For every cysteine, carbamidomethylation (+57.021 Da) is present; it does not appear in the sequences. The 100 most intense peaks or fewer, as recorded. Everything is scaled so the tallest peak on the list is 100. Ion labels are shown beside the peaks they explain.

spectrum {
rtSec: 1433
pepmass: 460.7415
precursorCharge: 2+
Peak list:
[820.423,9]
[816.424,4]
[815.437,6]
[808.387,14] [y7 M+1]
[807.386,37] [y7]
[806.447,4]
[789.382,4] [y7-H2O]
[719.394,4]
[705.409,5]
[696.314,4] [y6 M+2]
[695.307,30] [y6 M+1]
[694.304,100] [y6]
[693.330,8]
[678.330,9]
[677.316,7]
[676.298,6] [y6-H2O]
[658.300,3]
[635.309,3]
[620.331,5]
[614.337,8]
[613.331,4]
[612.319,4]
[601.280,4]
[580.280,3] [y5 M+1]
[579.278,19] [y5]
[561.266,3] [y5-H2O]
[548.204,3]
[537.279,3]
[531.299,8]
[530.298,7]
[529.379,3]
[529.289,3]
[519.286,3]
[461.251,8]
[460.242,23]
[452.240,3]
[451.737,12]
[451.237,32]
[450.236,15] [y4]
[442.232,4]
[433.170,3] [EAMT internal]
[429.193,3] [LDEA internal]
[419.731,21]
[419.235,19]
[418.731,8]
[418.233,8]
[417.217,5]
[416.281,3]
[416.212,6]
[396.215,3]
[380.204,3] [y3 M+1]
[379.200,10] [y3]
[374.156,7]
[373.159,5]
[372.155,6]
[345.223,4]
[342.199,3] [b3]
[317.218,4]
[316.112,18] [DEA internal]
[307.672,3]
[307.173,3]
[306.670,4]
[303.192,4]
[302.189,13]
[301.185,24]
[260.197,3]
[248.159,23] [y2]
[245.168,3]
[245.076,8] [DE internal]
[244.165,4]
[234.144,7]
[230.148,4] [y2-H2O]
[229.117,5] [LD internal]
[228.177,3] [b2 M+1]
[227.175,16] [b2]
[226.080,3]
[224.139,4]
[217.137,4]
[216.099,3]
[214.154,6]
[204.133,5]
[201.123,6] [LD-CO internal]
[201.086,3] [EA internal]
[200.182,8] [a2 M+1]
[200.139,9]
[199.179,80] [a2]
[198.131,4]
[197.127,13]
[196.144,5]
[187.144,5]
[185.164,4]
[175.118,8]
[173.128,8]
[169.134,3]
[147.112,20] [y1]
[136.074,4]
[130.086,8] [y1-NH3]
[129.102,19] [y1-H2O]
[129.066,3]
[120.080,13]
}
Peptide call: LLDEAMTK, 99%
Modifications: none; Chemical formula: C39H69N9O14S; Monoisotopic mass: 919.4685 Da; Precursor mass error: -0.0 ppm; Bond coverage: 7 of 7; From protein: Dot/Icm T4SS effector (CELE_R05H10.3, G5EDL4); Location: 66-73; Measured neutral mass: 919.468 Da; Order not fixed by the main ion series: none

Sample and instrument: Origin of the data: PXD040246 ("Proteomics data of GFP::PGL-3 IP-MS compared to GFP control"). The sample was taken from Caenorhabditis elegans. Experimental condition: material: embryos; treatment: heat stress (26 °C); extract: GFP-Trap immunoprecipitation. Digestion protease: trypsin. Run on Orbitrap Exploris 480, fragmented with HCD.